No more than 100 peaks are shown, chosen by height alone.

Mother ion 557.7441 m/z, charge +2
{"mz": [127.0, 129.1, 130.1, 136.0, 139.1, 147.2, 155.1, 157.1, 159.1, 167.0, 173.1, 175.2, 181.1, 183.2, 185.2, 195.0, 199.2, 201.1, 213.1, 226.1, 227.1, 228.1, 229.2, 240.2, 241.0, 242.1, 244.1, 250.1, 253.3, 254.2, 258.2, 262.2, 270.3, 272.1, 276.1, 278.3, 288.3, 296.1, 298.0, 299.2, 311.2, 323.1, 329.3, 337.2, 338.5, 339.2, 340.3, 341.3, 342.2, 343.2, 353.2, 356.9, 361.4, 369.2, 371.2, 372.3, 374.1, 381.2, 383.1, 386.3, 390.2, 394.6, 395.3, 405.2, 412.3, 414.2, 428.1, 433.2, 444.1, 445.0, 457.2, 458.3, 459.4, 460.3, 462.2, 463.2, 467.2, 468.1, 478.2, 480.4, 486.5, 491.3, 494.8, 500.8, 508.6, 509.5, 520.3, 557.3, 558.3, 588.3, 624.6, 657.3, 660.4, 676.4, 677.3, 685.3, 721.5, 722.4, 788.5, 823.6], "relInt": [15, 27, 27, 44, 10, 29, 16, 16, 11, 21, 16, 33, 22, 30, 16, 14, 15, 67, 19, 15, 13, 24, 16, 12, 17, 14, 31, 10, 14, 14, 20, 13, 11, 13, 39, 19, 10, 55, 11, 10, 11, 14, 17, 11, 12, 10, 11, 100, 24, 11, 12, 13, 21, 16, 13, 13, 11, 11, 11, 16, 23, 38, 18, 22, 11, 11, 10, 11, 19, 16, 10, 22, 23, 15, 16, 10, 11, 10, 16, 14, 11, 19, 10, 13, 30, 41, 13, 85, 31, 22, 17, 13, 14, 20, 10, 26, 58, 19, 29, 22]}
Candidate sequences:
- S(+79.97)PEPDPAPPK | 0.99
Cleavages seen: 6 of 9
Source protein: Centrosomal protein of 170 kDa protein B (Cep170b, Q80U49)
Taxon: Mus musculus
Residues whose order the peaks leave open: S1-E3, D5-P6
Ions assigned: 147.2 -> y(1), 244.1 -> y(2), 296.1 -> b(3)-H3PO4, 341.3 -> y(3), 412.3 -> y(4), 491.3 -> b(4), 676.4 -> b(7)-H3PO4, 677.3 -> b(7)-H3PO4 iso1, 685.3 -> b(6)-H2O, 721.5 -> y(7), 722.4 -> y(7) iso1

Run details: Material from Mus musculus was analysed. Instrument = Orbitrap Fusion Lumos. The fragment scans are low resolution (about ±0.5 m/z).